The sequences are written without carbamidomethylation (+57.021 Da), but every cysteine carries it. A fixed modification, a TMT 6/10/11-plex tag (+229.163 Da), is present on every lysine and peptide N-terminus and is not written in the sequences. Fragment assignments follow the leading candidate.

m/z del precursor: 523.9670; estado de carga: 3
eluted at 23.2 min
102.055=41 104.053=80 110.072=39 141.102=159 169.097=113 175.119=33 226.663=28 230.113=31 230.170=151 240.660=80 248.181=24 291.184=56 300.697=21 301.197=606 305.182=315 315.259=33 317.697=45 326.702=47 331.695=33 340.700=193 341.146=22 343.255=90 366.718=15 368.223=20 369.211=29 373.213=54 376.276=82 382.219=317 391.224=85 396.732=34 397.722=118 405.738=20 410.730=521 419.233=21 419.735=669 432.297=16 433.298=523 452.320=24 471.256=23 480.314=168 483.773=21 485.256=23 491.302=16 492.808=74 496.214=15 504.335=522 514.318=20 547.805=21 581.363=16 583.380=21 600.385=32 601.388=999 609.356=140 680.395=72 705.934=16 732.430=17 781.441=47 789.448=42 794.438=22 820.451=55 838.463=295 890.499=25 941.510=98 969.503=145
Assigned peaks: 376.276 y1, 433.298 y2, 504.335 y3, 601.388 y4, 301.197 y4 2+, 732.430 y5, 366.718 y5 2+, 789.448 y6, 890.499 y7, 343.255 b1, 480.314 b2, 240.660 b2 2+, 609.356 b3, 305.182 b3 2+, 680.395 b4, 340.700 b4 2+, 781.441 b5, 391.224 b5 2+, 838.463 b6, 419.735 b6 2+, 969.503 b7, 485.256 b7 2+, 583.380 y4-H2O, 331.695 b4-H2O 2+, 382.219 b5-H2O 2+, 820.451 b6-H2O, 410.730 b6-H2O 2+, 315.259 a1, 452.320 a2, 581.363 a3, 941.510 a7, 141.102 PA-CO internal, 169.097 PA internal, 230.113 ATG internal, 102.055 Imm-E, 104.053 Imm-M, 110.072 Imm-H, 230.170 intact tag
Likeliest peptide: IHEATGMPAGK - 0.99
PTMs: only the fixed ones; Chemical formula: C63[13C]8H118N16[15N]2O19S; Intensity explained: 89%; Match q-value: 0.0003; Protein match: Splicing factor 3A subunit 1 (Sf3a1, Q8K4Z5); Residues: 742-752; Order not fixed by the main ion series: none

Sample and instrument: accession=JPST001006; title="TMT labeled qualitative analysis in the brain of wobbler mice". Sample from Mus musculus. The study compares brain proteomes of wobbler mice, a model of amyotrophic lateral sclerosis (ALS), with wild-type littermates. Samples were TMT-labelled, pooled and fractionated at high pH; each run is one fraction of the pooled mixture. Enzyme used for proteolysis: trypsin. Instrument | Q Exactive.